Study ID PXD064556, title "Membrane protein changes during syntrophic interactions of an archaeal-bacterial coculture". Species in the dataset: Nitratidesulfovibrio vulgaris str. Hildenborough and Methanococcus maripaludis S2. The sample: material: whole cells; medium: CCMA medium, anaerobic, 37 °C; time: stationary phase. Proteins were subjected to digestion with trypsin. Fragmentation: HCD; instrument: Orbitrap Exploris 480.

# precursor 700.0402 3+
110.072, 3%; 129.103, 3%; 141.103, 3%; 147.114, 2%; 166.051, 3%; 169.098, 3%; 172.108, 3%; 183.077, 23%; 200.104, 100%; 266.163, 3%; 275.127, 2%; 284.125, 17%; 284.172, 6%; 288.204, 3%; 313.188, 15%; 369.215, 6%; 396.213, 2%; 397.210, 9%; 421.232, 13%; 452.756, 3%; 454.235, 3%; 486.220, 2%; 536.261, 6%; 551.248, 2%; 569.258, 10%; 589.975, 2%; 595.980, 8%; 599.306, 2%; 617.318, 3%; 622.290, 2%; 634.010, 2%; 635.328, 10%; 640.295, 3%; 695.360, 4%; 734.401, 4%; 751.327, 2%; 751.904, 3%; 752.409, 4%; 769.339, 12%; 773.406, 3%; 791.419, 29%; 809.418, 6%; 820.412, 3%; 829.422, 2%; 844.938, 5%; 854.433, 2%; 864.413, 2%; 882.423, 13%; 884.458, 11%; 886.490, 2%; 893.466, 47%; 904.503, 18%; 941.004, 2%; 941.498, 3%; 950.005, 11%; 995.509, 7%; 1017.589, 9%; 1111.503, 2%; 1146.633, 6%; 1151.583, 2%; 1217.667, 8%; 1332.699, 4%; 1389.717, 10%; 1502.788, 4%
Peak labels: {"y1": 147.114, "y2": 284.172, "y3": 421.232, "y4": 536.261, "y5": 635.328, "y6": 734.401, "y7": 791.419, "y7^2": 396.213, "y8": 904.503, "y8^2": 452.756, "y9": 1017.589, "y10": 1146.633, "y11": 1217.667, "y12": 1332.699, "y13": 1389.717, "y13^2": 695.360, "y14": 1502.788, "y14^2": 751.904, "y15^2": 809.418, "y16^2": 844.938, "y17^2": 893.466, "y17^3": 595.980, "y18^2": 950.005, "b2": 200.104, "b3": 313.188, "y1-H2O": 129.103, "y2-H2O": 266.163, "y5-H2O": 617.318, "y7-H2O": 773.406, "y8-H2O": 886.490, "y17-H2O^2": 884.458, "y18-H2O^2": 941.004, "y18-NH3^2": 941.498, "b2-NH3": 183.077, "b9-NH3": 864.413, "a2": 172.108, "internal-PA-CO": 141.103, "internal-PA": 169.098, "internal-HH": 275.127, "internal-PAD": 284.125, "internal-LPAD": 397.210, "internal-PADLG": 454.235, "internal-PADLGD": 569.258, "immonium H": 110.072, "y14^2+i": 752.409}
Leading candidate: AQLPADLGDAEILGVVDHHK [high, 99%]
Modifications: none
Monoisotopic mass: 2097.0855 Da
Protein's organism: Nitratidesulfovibrio vulgaris
Neutral mass: 2097.099 Da
Order not shown by the fragments: A1-Q2